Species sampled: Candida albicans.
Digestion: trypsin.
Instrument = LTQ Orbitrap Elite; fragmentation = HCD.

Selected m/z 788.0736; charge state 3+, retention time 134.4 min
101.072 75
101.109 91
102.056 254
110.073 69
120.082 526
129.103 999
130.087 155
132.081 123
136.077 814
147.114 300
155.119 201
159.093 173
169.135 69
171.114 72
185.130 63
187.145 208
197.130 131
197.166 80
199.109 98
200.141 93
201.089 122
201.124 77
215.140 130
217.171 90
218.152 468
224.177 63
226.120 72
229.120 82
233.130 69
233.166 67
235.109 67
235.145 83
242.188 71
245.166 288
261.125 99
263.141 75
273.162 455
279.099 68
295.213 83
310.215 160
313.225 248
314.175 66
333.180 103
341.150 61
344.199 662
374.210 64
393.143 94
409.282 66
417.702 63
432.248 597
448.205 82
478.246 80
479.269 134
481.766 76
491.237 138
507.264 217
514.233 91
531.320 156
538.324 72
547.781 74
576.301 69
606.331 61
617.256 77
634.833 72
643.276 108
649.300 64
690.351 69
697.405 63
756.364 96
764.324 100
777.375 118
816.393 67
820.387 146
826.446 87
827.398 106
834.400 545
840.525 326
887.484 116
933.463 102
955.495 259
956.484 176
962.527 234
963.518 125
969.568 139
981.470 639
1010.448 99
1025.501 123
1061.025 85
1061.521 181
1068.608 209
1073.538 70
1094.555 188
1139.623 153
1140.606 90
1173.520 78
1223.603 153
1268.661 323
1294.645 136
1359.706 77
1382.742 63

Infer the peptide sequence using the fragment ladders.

Precursor (3+) at m/z 788.0736: neutral mass 2361.199 Da.

y series, read from the C-terminus, starting from water plus a proton (19.018):
y1 147.114: +128.096 = K
y2 218.152: +71.038 = A
y3 333.180: +115.028 = D
y4 448.205: +115.025 = D
y5 576.301: +128.096 = K
y6 690.351: +114.050 = N
y7 777.375: +87.024 = S
y8 834.400: +57.025 = G
y9 981.470: +147.070 = F
y10 1094.555: +113.085 = L/I
y11 1223.603: +129.048 = E
y12 1294.645: +71.042 = A
Delta mass, final y ion to intact peptide (MH+): 1067.56 = a gap, left open

For the b series, read from the N-terminus and start from a proton (1.007):
b2 242.188: +241.181 = a gap consistent with K + L/I
b3 313.225: +71.037 = A
b ion 697.405: +384.180 = a gap, left open
b ion 826.446: +129.041 = E
b ion 955.495: +129.049 = E
b ion 1139.623: +184.128 = a gap consistent with A + L/I
b ion 1268.661: +129.038 = E

The complement of y 1294.645 lies 113.07 from b 955.495: L/I

Combined: {241.181}A{384.180}EELAELFGSNKDDAK. These steps give only the mass of each gap. I and L are not distinguished.

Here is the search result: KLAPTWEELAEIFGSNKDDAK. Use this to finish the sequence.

KL weighs 241.179, for the gap of 241.181.
PTW weighs 384.180, for the gap of 384.180.
Whole peptide: calculated 2361.185 Da, measured 2361.199.

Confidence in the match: confident
Matched peaks: 101.109: a1 | 102.056: immonium E | 120.082: immonium F | 129.103: y1-H2O | 130.087: y1-NH3 | 147.114: y1 | 159.093: immonium W | 197.130: b4-NH3++ | 200.141: y2-H2O | 201.124: y2-NH3 | 218.152: y2 | 224.177: b2-H2O | 242.188: b2 | 295.213: b3-H2O | 313.225: b3 | 314.175: internal-ELA | 333.180: y3 | 417.702: y8++ | 448.205: y4 | 478.246: b8++ | 491.237: y9++ | 514.233: internal-PTWE | 547.781: y10++ | 576.301: y5 | 634.833: b11++ | 643.276: internal-PTWEE | 690.351: y6 | 697.405: b6 | 756.364: internal-PTWEEL | 777.375: y7 | 816.393: y8-H2O | 826.446: b7 | 834.400: y8 | 955.495: b8 | 981.470: y9 | 1025.501: y18++ | 1061.025: y19++ | 1061.521: y19++ isotope | 1094.555: y10 | 1139.623: b10 | 1223.603: y11 | 1268.661: b11 | 1294.645: y12